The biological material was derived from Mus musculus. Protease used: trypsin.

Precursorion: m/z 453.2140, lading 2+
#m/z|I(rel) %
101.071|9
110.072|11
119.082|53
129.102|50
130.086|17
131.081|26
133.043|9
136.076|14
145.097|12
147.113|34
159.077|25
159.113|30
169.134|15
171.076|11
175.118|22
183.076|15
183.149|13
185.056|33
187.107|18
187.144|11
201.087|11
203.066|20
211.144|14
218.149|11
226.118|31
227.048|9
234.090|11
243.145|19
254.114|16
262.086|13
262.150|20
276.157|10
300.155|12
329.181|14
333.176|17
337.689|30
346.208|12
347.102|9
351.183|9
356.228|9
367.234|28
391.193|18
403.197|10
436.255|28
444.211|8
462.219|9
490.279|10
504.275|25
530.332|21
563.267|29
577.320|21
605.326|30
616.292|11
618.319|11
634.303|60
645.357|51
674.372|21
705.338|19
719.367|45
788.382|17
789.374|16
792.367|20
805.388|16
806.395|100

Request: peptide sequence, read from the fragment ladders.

With m/z 453.2140 and charge 2+, the precursor has a neutral mass of 904.413 Da.

The y-ion series, read from the C-terminus, with a start of 19.018 (water plus a proton):
y1 147.113: +128.095 = K
y2 276.157: +129.044 = E
y3 333.176: +57.019 = G
y4 462.219: +129.043 = E
y5 563.267: +101.048 = T
y6 634.303: +71.036 = A
y7 705.338: +71.035 = A
y8 792.367: +87.029 = S
Beyond the last y ion, up to the whole peptide (MH+): 113.05 = A with the terminal +42.01

b ions in order from the N-terminus, measured from a proton (1.007):
b2 201.087: +200.080 = a gap consistent with A + E
b? 444.211: +243.124 = a gap consistent with D + K, or R + S

Answer: the peptide is (ac)-ASAATEGEK, with calculated mass 904.414 Da.

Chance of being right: 0.99
Fragment ions: 129.10 -> y(1)-H2O, 130.09 -> y(1)-NH3, 147.11 -> y(1), 183.08 -> b(2)-H2O, 201.09 -> b(2), 254.11 -> b(3)-H2O, 276.16 -> y(2), 333.18 -> y(3), 444.21 -> b(5), 462.22 -> y(4), 563.27 -> y(5), 616.29 -> y(6)-H2O, 634.30 -> y(6), 705.34 -> y(7), 792.37 -> y(8)